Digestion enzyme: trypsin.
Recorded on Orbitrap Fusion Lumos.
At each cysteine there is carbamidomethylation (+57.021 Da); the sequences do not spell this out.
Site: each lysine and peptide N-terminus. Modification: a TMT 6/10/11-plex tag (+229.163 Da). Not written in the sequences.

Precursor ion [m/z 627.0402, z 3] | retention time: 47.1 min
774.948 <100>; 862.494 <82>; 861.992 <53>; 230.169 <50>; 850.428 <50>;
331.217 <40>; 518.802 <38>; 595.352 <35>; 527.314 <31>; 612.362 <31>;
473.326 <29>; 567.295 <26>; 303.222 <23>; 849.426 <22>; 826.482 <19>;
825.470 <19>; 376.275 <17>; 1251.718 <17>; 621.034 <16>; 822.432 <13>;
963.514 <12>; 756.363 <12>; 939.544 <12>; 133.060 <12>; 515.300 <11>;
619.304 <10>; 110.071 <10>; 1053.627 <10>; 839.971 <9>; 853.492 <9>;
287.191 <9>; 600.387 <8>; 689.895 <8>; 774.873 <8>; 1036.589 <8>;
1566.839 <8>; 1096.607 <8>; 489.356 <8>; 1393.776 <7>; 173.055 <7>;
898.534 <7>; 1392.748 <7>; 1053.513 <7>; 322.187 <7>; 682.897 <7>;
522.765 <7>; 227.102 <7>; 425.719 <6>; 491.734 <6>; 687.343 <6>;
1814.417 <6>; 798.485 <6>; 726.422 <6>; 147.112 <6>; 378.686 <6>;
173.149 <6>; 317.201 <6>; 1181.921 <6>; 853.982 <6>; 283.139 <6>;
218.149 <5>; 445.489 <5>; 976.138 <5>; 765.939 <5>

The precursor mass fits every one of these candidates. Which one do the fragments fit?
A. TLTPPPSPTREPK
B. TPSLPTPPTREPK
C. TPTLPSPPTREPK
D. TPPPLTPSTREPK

B - TPSLPTPPTREPK. b and y ions matched in the spectrum: 4 for A, 10 for B, 8 for C and 5 for D.

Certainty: 0.99
Peak annotations: 774.948 y12++ | 230.169 tag ion | 331.217 b1+ | 518.802 y7-NH3++ | 527.314 y7++ | 473.326 y2+ | 303.222 a1+ | 826.482 b6+ | 376.275 y1+ | 1251.718 y9+ | 621.034 parent-H2O+++ | 939.544 y6-NH3+ | 515.300 b3+ | 1053.627 y7+ | 1036.589 y7-NH3+ | 798.485 a6+ | 726.422 y11++ | 765.939 y12-H2O++